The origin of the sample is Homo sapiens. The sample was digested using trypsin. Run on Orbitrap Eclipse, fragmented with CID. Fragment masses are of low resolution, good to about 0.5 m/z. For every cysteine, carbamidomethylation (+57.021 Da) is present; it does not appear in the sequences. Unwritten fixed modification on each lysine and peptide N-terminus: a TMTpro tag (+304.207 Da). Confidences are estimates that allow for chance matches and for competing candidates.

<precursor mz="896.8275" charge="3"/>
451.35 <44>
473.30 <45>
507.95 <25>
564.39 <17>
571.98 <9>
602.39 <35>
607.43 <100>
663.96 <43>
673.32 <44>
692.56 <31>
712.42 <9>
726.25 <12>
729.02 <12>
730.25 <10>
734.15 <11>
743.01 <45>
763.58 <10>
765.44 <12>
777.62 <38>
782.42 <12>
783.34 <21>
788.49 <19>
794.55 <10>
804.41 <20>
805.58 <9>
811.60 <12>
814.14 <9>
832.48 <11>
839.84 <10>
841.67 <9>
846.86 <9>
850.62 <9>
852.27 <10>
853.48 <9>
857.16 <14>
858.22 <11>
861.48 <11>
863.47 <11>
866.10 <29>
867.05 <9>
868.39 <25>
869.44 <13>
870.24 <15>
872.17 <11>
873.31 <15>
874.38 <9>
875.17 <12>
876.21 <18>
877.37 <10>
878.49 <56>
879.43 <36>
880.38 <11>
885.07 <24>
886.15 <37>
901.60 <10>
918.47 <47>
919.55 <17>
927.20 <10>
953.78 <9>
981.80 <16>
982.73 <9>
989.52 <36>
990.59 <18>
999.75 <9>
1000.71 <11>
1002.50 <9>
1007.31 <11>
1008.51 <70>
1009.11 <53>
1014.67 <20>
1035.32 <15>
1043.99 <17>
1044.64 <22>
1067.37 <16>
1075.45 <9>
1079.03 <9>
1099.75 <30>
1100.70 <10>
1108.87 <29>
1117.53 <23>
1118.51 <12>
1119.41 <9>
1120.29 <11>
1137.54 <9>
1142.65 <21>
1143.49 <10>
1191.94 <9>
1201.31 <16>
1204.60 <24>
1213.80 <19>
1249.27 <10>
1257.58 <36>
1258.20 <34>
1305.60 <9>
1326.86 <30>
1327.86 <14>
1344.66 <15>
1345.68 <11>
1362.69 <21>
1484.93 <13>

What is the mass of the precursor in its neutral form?
The value is 2687.461 Da, the product of (m/z − 1.00728) and 3.

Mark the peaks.
y4 at 473.30, y5 +E at 602.39, y6 +A at 673.32, y7 +M at 804.41, y8 +N at 918.47, y9 +A at 989.52, y10 +Q at 1117.53, y11 +S at 1204.60, y12 +T at 1305.60, y13 +G at 1362.69, b4 at 788.49, b5 +I at 901.60, b6 +L at 1014.67, b7 +Q at 1142.65, b8 +A at 1213.80, b9 +L at 1326.86, b10 2+ +G at 692.56, b11 +T at 1484.93, b11 2+ at 743.01, b13 2+ +SQ at 850.62, b14 2+ +A at 886.15, b16 2+ +NM at 1008.51, b18 2+ +AE at 1108.87, b20 2+ +GQ at 1201.31, b21 2+ +L at 1257.58, b12-H2O 2+ at 777.62, y7 13C at 805.58, y8 13C at 919.55, y9 13C at 990.59, y10 13C at 1118.51, b7 13C at 1143.49, b9 13C at 1327.86

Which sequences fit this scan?
ELQLILQALGTSQANMAEGQLR
Probability correct: 0.99

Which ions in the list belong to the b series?
b4, b5, b6, b7, b8, b9, b10, b11, b13, b14, b16, b18, b20 and b21.

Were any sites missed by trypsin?
Zero.

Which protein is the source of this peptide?
Glutamyl-tRNA(Gln) amidotransferase subunit B, mitochondrial (GATB, O75879), residues 238 to 259.